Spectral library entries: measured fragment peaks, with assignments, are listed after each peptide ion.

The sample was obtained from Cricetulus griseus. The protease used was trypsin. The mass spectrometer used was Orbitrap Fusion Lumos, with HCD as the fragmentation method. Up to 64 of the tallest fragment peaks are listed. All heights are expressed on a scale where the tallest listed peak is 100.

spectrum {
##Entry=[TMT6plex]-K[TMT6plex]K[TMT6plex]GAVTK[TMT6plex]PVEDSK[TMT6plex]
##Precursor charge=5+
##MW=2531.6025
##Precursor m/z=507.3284
M/Z        Abund      annotation
169.134    15
178.262    10
230.171    71         cleaved tag
248.181    9
348.923    12
358.254    9          b_4 3+
376.277    26         y_1
381.946    13
401.287    17
401.538    15
408.286    32
408.537    20
408.776    9
424.959    8          b_6 3+
432.549    7
443.305    15
450.318    16
450.568    11
452.254    8          y_6 2+
457.316    17
457.567    16
463.309    67         y_2
475.304    18
489.577    14
489.828    11
503.727    16         precursor-H2O 5+
503.928    12         precursor-NH3 5+
504.129    9          precursor-NH3 5+ isotope
518.334    24
518.585    17
534.715    23
536.878    8          b_4 2+
544.046    47         b_7 3+
548.716    8
576.619    8
576.870    11
578.336    45         y_3
586.411    11         b_5 2+
590.878    8
594.378    30
594.629    62
594.879    86
595.130    88
595.380    100
600.088    9
609.420    10         b_9 3+
636.937    10         b_6 2+
645.449    26
652.435    8          b_10 3+
654.364    11
681.413    17         y_8 2+
681.920    34
682.422    35
683.425    50
689.368    11         y_4-H2O
690.776    32         b_11 3+
707.379    59         y_4
737.503    8
738.505    8
739.459    13
740.127    22
742.131    33
806.447    16         y_5
903.500    34         y_6
}
Confidence: 99%

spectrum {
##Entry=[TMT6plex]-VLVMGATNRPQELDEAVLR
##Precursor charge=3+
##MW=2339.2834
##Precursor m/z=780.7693
M/Z        Abund      annotation
120.081    11
136.076    7
158.092    5          y_1-NH3
159.092    5
173.149    5
175.119    30         y_1
178.257    13
178.264    24
183.149    5
185.165    5
186.153    4
188.160    7
226.119    5
230.170    100        cleaved tag
248.181    42
271.177    5          y_2-NH3
301.244    13         a_1
304.162    5
315.260    5
329.239    17         b_1
343.255    9
376.276    31
387.250    8
442.323    17         b_2
447.313    9
458.308    12         y_4
463.307    10
465.796    6
473.328    10
504.335    6
525.333    8
538.830    8
539.331    11
541.392    16         b_3
546.382    6
574.348    7
574.849    10
587.352    20         y_5
627.401    4
640.368    5
668.880    6
669.381    11
672.432    8          b_4
720.409    9
729.453    9          b_5
759.420    6
759.754    9
800.491    6          b_6
815.465    8          y_7
819.477    4
852.502    5
877.478    13         b_14 2+
890.516    6
891.520    6
900.959    6
941.999    10         b_15 2+
949.992    5          y_17 2+
977.517    6          b_16 2+
1006.534   8          y_18 2+
1060.565   4
1091.586   4
1092.088   8
1093.591   14
1169.616   21         y_10
}
Confidence: 99%

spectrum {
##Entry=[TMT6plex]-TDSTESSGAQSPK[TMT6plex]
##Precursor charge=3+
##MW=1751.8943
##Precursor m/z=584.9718
M/Z        Abund      annotation
155.126    4
161.713    4
173.149    8
175.119    11
176.021    4
176.160    5
178.259    100
178.265    24
199.381    5
200.103    5
225.838    5
229.167    4
230.170    66         cleaved tag
237.168    20         y_2 2+
248.181    17
274.696    4
289.207    14
299.656    5
305.187    7
312.167    8
317.202    42
320.434    4
328.754    6
373.182    7
376.239    10
376.276    23         y_1
404.234    22
422.245    47
446.245    6          b_2
473.328    51         y_2
480.635    14
515.931    4
526.925    5
533.276    8          b_3
552.640    6
560.360    28         y_3
567.298    22
596.513    4
616.314    14         b_4-H2O
634.325    15         b_4
641.886    7
647.536    5
653.385    5
664.084    5
763.367    23         b_5
771.411    5
832.386    5          b_6-H2O
850.398    12         b_6
968.795    5
976.447    6          b_8-H2O
994.452    16         b_8
1012.554   7
1013.559   8
1037.497   6
1060.584   5
1063.902   5
1066.489   8
1368.208   5
1462.749   5
1550.510   5
1573.046   6
1575.198   7
1603.787   5
1731.990   6
}
Confidence: 99%

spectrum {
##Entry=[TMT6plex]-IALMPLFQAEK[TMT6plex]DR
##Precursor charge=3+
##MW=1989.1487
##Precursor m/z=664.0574
M/Z        Abund      annotation
120.081    24         imm F
157.133    9          internal AL-CO
173.150    6
175.119    46         y_1
178.260    59
183.149    12         internal PL-CO
185.128    12         internal AL
211.144    9          internal PL
230.170    100        cleaved tag
248.181    5
315.259    23         a_1
324.206    7          y_3 2+
343.255    30         b_1
376.276    8
386.296    5          a_2
414.291    44         b_2
499.382    9          a_3
527.376    70         b_3
561.809    6          y_7 2+
630.422    5          a_4
647.404    7          y_3
658.416    74         b_4
666.878    20         y_9 2+
667.379    35
732.899    16
755.465    6          b_5
776.446    5          y_4
787.450    5
824.960    16
830.457    8          y_5-NH3
847.483    11         y_5
868.553    14         b_6
869.555    14         b_6 isotope
909.026    7
916.512    6
917.020    8
917.520    19
918.023    26
958.519    8          y_6-NH3
975.542    9          y_6
1106.588   6
1122.610   12         y_7
1123.614   21
1158.632   9
1159.637   11
1175.629   6
1176.630   14
1178.631   10
1236.698   6
1310.675   5
1315.734   7
1316.726   8
1332.748   28         y_9
1333.750   64
1463.792   5          y_10
1464.790   14
1491.786   7
1648.909   5
1674.909   5
1678.907   7
1680.920   5
1681.920   6
1682.923   7
1987.199   5
}
Confidence: 99%

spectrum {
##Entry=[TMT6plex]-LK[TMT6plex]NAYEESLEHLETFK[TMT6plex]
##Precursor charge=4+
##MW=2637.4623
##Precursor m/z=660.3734
M/Z        Abund      annotation
120.081    6          imm F
136.076    4          imm Y
178.259    11
178.266    3
215.139    3          internal LE-CO
221.103    5
223.156    8          internal HL-CO
230.170    44         cleaved tag
243.134    3          internal LE
248.181    8
249.098    4          internal EH-H2O
251.151    7          internal HL
267.109    6          internal EH
343.255    5          b_1
362.183    4          internal LEH-H2O
376.277    41         y_1
380.194    4          internal LEH
400.276    4
407.781    7          b_3 2+
429.303    6
443.300    9          b_4 2+
463.308    11
502.293    6          y_6 2+
510.835    6
513.361    5
523.345    27         y_2
524.832    14         b_5 2+
562.377    4
573.364    6
575.356    7
576.322    4
589.353    30         b_6 2+
591.658    20         b_11 3+
624.392    48         y_3
632.401    8
633.414    7
639.877    10
643.342    5
653.875    55         b_7 2+
662.332    6
672.701    3
683.393    12
688.385    40         b_8-H2O 2+
696.890    5
697.391    100        b_8 2+
718.874    3
730.930    3
735.424    16         y_4-H2O
739.935    12
744.928    23         b_9-H2O 2+
753.435    72         y_4
784.405    4
804.457    11
808.421    3
809.443    4          b_10-H2O 2+
809.944    5          b_10-NH3 2+
818.454    84         b_10 2+
866.519    36         y_5
889.951    5
1003.577   5          y_6
1393.773   4          b_8
1478.770   5
1480.783   5
1635.899   4          b_10
}
Confidence: 99%